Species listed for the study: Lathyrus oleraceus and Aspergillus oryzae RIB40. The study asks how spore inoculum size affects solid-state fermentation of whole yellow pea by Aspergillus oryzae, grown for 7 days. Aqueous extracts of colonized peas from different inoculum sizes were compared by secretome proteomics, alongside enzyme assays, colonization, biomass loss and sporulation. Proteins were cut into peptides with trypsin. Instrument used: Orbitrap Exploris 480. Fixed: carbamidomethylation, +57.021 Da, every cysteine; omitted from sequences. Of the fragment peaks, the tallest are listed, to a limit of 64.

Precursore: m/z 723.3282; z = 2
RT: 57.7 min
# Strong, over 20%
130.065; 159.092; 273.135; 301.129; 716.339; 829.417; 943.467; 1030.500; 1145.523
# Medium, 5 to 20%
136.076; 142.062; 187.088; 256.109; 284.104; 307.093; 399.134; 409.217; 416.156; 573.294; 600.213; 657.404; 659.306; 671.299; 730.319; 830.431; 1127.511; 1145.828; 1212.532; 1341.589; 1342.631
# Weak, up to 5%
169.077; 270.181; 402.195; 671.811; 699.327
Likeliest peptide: NWDSNIGSYSFR, probability 99%
Modified residues: none; Elemental formula: C64H88N18O21; Calculated monoisotopic mass: 1444.6371 Da; Cleavages seen: 7 of 11; From protein: DNA, SC102 (AO090102000079, Q2UB76); Species: Aspergillus oryzae; Measured neutral mass: 1444.642 Da; Order not fixed by the main ion series: N1-W2, S8-Y9, S10-R12
Assignments:
- 409.217: y3
- 659.306: y5
- 716.339: y6
- 829.417: y7
- 943.467: y8
- 1030.500: y9
- 1145.523: y10
- 301.129: b2
- 416.156: b3
- 730.319: b6
- 1127.511: y10-18
- 284.104: b2-17
- 399.134: b3-17
- 600.213: b5-17
- 273.135: a2
- 136.076: immonium Y
- 159.092: immonium W